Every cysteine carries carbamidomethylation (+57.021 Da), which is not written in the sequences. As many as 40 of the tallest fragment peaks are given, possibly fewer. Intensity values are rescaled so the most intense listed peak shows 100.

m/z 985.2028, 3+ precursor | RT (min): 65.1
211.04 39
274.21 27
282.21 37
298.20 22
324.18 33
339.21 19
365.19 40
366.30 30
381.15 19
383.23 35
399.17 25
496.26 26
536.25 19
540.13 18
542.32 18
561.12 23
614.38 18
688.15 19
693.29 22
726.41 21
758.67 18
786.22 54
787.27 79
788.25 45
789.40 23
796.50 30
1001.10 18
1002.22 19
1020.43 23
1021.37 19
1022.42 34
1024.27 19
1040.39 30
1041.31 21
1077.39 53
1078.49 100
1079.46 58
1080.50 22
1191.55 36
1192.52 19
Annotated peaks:
mz,ion
274.21,y(2) +VR
561.12,y(5) +SAE
787.27,y(7) +PQ(+0.98)
1078.49,y(10) +GSF
1191.55,y(11) +I
796.50,y(15)^2
298.20,b(3) +LAL
540.13,b(5) or y(10)^2
788.25,y(7) iso1
1079.46,y(10) iso1
1192.52,y(11) iso1
Call: LALQNESLGLPLLPTTTIGSFPQ(+0.98)SAEVR (75%)

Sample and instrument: The biological source of the sample is Bacillus subtilis subsp. subtilis NCIB 3610 = ATCC 6051 = DSM 10. The sample: strain: NCIB 3610; material: pellicle biofilm cells; time: 32 h. The protease here was trypsin. Precursors were fragmented using HCD. Fragment masses are of low resolution, good to about 0.5 m/z.